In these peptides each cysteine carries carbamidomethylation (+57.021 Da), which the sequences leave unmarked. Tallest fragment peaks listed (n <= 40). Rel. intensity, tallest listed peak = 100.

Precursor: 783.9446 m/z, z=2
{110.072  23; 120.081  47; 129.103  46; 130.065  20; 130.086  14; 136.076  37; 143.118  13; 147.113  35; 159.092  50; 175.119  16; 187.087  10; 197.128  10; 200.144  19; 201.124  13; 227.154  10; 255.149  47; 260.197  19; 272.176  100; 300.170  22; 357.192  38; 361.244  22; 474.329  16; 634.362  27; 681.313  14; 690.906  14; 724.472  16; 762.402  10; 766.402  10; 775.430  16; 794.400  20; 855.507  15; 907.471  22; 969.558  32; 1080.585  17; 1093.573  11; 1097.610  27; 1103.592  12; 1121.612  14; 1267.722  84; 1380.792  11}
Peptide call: WLGLQNMHLLTLK [firm]
Formula: C73H119N19O17S
Monoisotopic mass: 1565.8752 Da
Precursor mass error: -0.4 ppm
Intensity explained: 66%
Bonds covered: 11 of 12
From protein: Microfibril-associated glycoprotein 4 (MFAP4, P55083)
Protein positions: 111-123
Taxon: Homo sapiens
Observed mass: 1565.875 Da
Residues the ladder does not order: H8-L9
What each peak is: imm. H 110.072, y1-H2O 129.103, y1-NH3 130.086, y1 147.113, imm. W 159.092, y2 260.197, a2 272.176, b2 300.170, b3 357.192, y3 361.244, y4 474.329, y11 2+ 634.362, y12 2+ 690.906, y6 724.472, precursor-NH3 2+ 775.430, y7 855.507, y8 969.558, y9-NH3 1080.585, b9 1093.573, y9 1097.610, y11 1267.722, y12 1380.792

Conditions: The biological source of the sample is Homo sapiens. Sample details: material: lung tissue; clinical group: adjacent non-malignant lung tissue; method: nanoLC-MS/MS, Q Exactive Plus, data-dependent, label-free. For these spectra the fragmentation method was HCD.